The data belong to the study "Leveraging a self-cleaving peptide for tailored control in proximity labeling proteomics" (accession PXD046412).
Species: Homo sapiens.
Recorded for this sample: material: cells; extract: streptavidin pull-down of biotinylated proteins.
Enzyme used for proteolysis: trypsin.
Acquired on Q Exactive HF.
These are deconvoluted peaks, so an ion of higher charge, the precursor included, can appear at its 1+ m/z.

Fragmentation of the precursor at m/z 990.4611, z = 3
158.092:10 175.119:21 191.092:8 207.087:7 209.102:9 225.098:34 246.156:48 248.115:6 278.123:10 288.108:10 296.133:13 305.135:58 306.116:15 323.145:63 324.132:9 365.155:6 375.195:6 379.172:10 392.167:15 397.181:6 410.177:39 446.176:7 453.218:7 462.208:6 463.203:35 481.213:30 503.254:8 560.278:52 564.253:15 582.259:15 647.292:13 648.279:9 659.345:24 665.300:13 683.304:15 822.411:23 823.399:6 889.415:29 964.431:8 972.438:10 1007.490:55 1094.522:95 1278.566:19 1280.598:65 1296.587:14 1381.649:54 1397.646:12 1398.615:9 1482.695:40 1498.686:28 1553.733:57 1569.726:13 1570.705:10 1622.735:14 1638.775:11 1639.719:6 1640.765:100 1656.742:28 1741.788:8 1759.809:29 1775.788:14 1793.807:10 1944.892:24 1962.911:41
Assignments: 175.119: y1; 1640.765: y14; 225.098: b2; 296.133: b3; 665.300: b13(2+); 158.092: y1-17; 964.431: y17-18(2+); 207.087: b2-18; 278.123: b3-18
Top hit: HSAGNSM(ox)LIPSMSVTMETSMIMSNIQR
Conf.: about even
Competing matches: HSAGNSMLIPSM(ox)SVTMETSMIMSNIQR (less likely)